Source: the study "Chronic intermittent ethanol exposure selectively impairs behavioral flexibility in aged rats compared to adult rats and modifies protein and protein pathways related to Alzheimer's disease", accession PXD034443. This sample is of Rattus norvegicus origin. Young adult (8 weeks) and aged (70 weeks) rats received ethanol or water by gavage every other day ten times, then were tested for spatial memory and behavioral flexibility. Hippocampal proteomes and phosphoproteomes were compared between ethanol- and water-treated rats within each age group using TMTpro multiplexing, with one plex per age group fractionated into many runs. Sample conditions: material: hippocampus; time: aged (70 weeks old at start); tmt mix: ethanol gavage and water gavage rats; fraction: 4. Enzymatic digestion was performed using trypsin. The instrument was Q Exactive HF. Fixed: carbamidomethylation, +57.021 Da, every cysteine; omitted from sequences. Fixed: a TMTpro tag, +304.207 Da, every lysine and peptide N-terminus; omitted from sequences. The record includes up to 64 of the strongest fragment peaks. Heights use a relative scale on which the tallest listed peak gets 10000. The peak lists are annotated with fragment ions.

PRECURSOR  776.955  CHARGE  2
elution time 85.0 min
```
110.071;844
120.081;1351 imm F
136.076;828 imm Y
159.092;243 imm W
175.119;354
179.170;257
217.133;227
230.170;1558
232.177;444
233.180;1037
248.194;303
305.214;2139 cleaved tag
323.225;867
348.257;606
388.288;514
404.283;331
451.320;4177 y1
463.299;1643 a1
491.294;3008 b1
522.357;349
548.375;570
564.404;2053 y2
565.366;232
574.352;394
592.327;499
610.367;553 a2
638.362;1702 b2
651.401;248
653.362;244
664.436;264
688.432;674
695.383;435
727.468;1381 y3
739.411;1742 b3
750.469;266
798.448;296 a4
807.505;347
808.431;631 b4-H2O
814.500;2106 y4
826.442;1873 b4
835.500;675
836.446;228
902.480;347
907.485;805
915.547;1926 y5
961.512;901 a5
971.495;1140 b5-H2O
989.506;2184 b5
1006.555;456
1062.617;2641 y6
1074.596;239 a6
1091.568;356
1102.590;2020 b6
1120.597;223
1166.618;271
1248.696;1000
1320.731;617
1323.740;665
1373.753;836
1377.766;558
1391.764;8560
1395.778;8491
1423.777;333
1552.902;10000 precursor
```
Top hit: WFTSYLK
Reliability: 99%
Chemical formula: C64[13C]14H115N11[15N]4O17
Intensity explained: 56%
Bonds covered: 6 of 6
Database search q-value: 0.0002
Species: Rattus norvegicus
Order not shown by the fragments: none